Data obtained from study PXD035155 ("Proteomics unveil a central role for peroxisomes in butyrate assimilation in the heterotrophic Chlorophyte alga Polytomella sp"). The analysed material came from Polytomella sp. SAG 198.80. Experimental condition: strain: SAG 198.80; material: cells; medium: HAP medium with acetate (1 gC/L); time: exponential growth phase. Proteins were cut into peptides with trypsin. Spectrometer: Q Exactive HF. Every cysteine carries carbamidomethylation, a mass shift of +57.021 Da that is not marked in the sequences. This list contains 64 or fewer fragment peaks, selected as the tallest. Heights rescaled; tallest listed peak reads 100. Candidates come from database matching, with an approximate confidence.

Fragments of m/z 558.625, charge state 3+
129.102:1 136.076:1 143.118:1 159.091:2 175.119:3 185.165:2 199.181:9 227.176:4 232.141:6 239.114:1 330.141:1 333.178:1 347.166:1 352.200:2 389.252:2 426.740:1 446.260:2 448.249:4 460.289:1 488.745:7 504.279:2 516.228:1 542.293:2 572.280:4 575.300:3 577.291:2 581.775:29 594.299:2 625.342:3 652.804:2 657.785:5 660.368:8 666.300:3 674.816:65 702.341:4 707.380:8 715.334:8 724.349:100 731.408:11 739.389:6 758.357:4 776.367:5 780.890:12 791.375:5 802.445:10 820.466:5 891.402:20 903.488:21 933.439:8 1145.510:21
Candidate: LIVWGENREEATTR
Probability correct: 99%
PTMs: none
Theoretical neutral mass: 1672.8533 Da
Explained intensity: 61%
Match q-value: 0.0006
Protein: Biotin carboxylase (PPAR00522_LOCUS12095, A0A7S0YER7)
Protein positions: 428-441
Observed mass: 1672.853 Da
Annotation:
y12(2+)	724.349
y11(2+)	674.816
y10(2+)	581.775
y10-NH3	1145.510
y13(2+)	780.890
a2	199.181
y8(2+)	488.745
b2	227.176
y4	448.249
y11-NH3(2+)	666.300
y1	175.119
Imm-W	159.091
y5	577.291
Probably co-isolated: VLTAAAEITAR, 2+, precursor 558.33. Ions: y4 460.289, y6 660.368, y7 731.408, y8 802.445, y9 903.488